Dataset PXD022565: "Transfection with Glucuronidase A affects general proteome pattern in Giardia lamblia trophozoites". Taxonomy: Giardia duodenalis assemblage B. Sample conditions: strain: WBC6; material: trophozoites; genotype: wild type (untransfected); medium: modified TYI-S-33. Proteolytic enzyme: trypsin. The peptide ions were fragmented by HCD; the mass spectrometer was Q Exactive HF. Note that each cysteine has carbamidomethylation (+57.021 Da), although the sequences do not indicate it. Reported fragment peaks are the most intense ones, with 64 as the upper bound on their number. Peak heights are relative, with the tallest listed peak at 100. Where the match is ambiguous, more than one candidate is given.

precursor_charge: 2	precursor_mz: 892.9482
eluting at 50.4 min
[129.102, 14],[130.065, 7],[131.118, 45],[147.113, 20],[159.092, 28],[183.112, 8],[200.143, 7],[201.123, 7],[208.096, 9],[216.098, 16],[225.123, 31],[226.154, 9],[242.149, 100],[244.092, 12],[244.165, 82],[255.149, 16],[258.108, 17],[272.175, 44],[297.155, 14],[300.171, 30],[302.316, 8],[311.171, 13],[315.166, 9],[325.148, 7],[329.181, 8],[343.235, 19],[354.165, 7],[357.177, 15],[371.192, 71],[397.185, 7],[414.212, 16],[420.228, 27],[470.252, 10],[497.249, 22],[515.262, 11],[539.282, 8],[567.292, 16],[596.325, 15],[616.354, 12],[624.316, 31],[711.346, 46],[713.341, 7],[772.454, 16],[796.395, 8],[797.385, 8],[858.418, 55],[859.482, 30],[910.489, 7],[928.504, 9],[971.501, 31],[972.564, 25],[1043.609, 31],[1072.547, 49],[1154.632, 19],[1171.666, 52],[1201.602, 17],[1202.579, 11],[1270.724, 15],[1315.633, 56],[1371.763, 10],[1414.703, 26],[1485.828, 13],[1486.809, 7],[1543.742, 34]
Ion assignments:
y1 147.113
y3 420.228
y4 567.292
y5 624.316
y6 711.346
y7 858.418
y8 971.501
y9 1072.547
y10 1201.602
y11 1315.633
y12 1414.703
y13 1543.742
b2 242.149
b3 371.192
b6 713.341
y1-H2O 129.102
b2-NH3 225.123
b3-NH3 354.165
NE-CO internal 216.098
NE internal 244.092
QE internal 258.108
QEV internal 357.177
Putative peptide: LQEVNETLFSGFCLK (confidence 99%)
Error: +0.2 ppm
Bonds covered: 12 of 14
From protein: NADP-dependent malic enzyme (QR46_3615, A0A132NQU6)
Protein's organism: Giardia duodenalis
Likely interfering peptide: WLNTVQALSGVSSVVPK, charge 2, m/z 893.00; its peaks: y2 244.165, b2 300.171, y3 343.235, b3 414.212, b4 515.262, y8 772.454, y9 859.482, y10 972.564, y11 1043.609, y12 1171.666, y15 1485.828